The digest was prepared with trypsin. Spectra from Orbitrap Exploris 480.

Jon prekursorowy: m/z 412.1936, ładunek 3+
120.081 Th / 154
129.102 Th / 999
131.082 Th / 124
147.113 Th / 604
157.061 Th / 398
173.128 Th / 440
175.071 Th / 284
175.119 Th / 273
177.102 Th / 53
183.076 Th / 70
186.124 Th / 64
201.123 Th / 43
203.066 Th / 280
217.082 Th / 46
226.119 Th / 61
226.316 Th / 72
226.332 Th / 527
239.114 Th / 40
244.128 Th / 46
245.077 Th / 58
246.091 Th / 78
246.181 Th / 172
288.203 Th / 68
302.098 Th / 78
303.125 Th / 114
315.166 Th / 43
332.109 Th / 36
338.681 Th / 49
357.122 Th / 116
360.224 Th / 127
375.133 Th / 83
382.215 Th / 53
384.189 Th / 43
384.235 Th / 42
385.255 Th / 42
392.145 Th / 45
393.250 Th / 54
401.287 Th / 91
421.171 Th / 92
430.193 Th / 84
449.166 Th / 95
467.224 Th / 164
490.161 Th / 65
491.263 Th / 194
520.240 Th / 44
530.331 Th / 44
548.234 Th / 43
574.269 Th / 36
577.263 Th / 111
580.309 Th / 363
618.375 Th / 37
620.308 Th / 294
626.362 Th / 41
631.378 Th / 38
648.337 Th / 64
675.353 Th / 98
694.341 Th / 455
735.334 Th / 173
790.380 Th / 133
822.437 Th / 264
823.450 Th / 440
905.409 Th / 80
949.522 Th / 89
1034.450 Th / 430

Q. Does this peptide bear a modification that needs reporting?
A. No, there is none to report.

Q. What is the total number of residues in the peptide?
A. Length: 10 residues.

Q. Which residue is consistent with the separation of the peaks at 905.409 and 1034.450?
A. The difference is 129.041, which corresponds to glutamate (E), residue mass 129.043.

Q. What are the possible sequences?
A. SLEDDNERTR
P(correct): 99%

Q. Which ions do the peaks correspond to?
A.
| m/z | ion |
|---|---|
| 173.128 | a2 |
| 175.119 | y1 |
| 201.123 | b2 |
| 574.269 | y9++ |
| 675.353 | y5 |
| 790.380 | y6 |
| 905.409 | y7 |
| 1034.450 | y8 |
Probable co-eluting peptide: SDEMNVK, charge 2, m/z 411.69; its peaks: y1 147.113, b2 203.066, y2 246.181, b3 332.109, y3 360.224, y4 491.263, y5 620.308, y6 735.334